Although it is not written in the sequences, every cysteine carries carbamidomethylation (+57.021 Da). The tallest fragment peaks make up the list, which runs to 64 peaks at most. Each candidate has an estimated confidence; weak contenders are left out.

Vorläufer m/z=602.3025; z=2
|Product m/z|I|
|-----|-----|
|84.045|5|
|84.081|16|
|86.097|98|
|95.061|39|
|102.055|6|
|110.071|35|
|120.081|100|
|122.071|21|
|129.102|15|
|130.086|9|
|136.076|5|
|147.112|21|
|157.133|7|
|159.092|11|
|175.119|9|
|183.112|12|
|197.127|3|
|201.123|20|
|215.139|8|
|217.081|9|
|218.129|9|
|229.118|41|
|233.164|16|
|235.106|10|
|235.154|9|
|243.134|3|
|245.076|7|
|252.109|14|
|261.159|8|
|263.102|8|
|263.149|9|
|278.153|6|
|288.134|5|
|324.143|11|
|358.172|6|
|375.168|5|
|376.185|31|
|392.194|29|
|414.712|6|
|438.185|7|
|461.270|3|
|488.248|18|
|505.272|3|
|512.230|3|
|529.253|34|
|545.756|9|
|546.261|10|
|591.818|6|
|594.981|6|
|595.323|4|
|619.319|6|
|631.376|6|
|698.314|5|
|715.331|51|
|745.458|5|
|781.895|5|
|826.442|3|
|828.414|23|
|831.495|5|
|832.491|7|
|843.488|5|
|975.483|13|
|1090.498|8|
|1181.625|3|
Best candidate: LDFLWHNMK (prob. 99%)
Mods: none | Elemental formula: C57H82N14O13S | Calculated monoisotopic mass: 1202.5906 Da | Intensity explained: 75% | Bond coverage: 8 of 8 | Source protein: Transducin beta-like protein 3 (TBL3, Q12788) | Precursor neutral mass: 1202.590 Da | Residues the ladder does not order: none
Peak annotations: 84.081 imm. K-NH3, 86.097 imm. L/I, 110.071 imm. H, 120.081 imm. F, 129.102 y1-H2O, 130.086 y1-NH3, 147.112 y1, 159.092 imm. W, 201.123 a2, 229.118 b2, 233.164 internal FL-CO, 235.106 internal DF-CO, 252.109 internal HN, 261.159 internal FL, 263.102 internal DF, 278.153 y2, 324.143 internal WH, 358.172 y5^2, 375.168 y3-NH3, 376.185 b3, 392.194 y3, 414.712 y6^2, 438.185 internal WHN, 488.248 y7^2, 512.230 y4-NH3, 529.253 y4, 545.756 y8^2, 546.261 y8^2+i, 698.314 y5-NH3, 715.331 y5, 828.414 y6, 975.483 y7, 1090.498 y8

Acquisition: The sample comes from Homo sapiens. The sample: strain: K562; treatment: none (nuclear proteome); extract: nuclear extract, FASP digest; method: label-free, SAX fractionation; fraction: SAX pH 6. Fragmentation: HCD.